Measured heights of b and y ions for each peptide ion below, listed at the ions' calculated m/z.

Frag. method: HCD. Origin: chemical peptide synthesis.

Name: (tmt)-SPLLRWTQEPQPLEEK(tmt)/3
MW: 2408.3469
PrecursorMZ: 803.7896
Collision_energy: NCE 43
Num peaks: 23
253.163 14 y2++
317.202 100 b1
376.276 95 y1
398.766 14 b5++
414.255 4 b2
422.753 5 y5++
491.805 2 b6++
505.318 61 y2
527.339 55 b3
542.329 3 b7++
606.359 10 b8++
634.361 50 y3
640.423 29 b4
670.880 21 b9++
719.406 12 b10++
747.445 23 y4
783.435 14 b11++
796.524 4 b5
844.498 68 y5
972.556 2 y6
1069.609 12 y7
1083.651 5 b7
1340.752 4 b9

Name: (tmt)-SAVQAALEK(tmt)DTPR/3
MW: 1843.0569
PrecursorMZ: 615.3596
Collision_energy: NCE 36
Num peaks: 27
175.119 4 y1
272.172 3 y2
317.202 2 b1
373.219 14 y3
388.239 4 b2
423.256 3 y5++
487.308 5 b3
487.777 1 y6++
488.246 1 y4
544.319 1 y7++
579.838 1 y8++
615.356 100 y9++
678.916 2 b9++
686.403 4 b5
728.920 2 y11++
736.430 20 b10++
757.441 4 b6
764.438 2 y12++
786.953 3 b11++
835.480 3 b12++
870.525 1 b7
974.547 1 y6
999.567 2 b8
1087.631 1 y7
1158.668 1 y8
1229.705 1 y9
1357.764 1 y10

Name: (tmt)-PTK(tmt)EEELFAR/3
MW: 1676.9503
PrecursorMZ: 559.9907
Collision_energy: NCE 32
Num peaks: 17
175.119 73 y1
246.156 4 y2
393.224 3 y3
393.268 7 b3++
428.271 4 b2
457.789 16 b4++
506.309 24 y4
522.310 26 b5++
586.832 100 b6++
625.851 7 y8++
635.351 17 y5
643.374 95 b7++
676.375 12 y9++
716.908 73 b8++
752.427 72 b9++
764.394 12 y6
893.436 8 y7

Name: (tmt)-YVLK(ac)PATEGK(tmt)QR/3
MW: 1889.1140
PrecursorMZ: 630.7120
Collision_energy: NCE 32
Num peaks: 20
175.119 42 y1
359.232 100 y4++
388.249 32 b4++
393.234 50 b1
436.776 7 b5++
474.277 6 y6++
492.302 42 b2
558.322 85 y8++
605.386 53 b3
643.375 41 y9++
699.917 46 y10++
717.457 15 y4
749.451 72 y11++
775.492 87 b4
794.479 13 b10++
858.508 28 b11++
943.581 7 b6
947.547 14 y6
1115.637 57 y8
1173.672 11 b8

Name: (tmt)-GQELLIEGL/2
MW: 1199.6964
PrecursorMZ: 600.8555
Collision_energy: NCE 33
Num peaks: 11
132.102 18 y1
189.123 17 y2
318.166 7 y3
415.250 2 b2
431.250 3 y4
544.293 17 b3
657.377 52 b4
770.461 100 b5
883.545 33 b6
1012.588 11 b7
1069.609 5 b8

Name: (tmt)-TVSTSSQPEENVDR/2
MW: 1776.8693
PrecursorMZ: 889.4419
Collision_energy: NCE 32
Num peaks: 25
175.119 100 y1
290.146 7 y2
331.218 52 b1
389.214 5 y3
430.286 44 b2
503.257 32 y4
517.318 24 b3
618.366 17 b4
632.300 24 y5
705.398 17 b5
761.342 2 y6
792.430 16 b6
858.395 46 y7
920.489 63 b7
986.454 6 y8
1073.486 11 y9
1146.584 12 b9
1160.518 14 y10
1261.566 12 y11
1275.627 11 b10
1348.598 31 y12
1389.670 4 b11
1447.666 22 y13
1488.738 2 b12
1603.765 22 b13

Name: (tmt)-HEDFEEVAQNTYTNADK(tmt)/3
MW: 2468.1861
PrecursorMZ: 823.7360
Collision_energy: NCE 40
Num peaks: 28
306.153 23 b3++
367.229 22 b1
376.276 88 y1
379.687 19 b4++
444.208 52 b5++
491.303 43 y2
496.272 17 b2
508.730 100 b6++
558.264 13 b7++
562.340 36 y3
593.783 4 b8++
611.299 66 b3
642.325 2 y9++
657.812 1 b9++
676.383 35 y4
758.367 26 b4
765.357 1 b11++
777.430 46 y5
887.410 42 b5
940.494 20 y6
1016.452 80 b6
1041.541 7 y7
1115.521 29 b7
1155.584 5 y8
1186.558 21 b8
1314.616 5 b9
1354.680 1 y10
1428.659 1 b10

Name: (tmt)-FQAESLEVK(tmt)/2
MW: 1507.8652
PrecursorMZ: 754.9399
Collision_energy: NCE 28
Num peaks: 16
376.276 100 y1
377.239 73 b1
475.344 82 y2
505.297 60 b2
576.334 36 b3
604.387 41 y3
705.377 56 b4
717.471 24 y4
792.409 33 b5
804.503 55 y5
905.493 27 b6
933.545 38 y6
1004.583 34 y7
1034.536 63 b7
1132.641 33 y8
1133.604 62 b8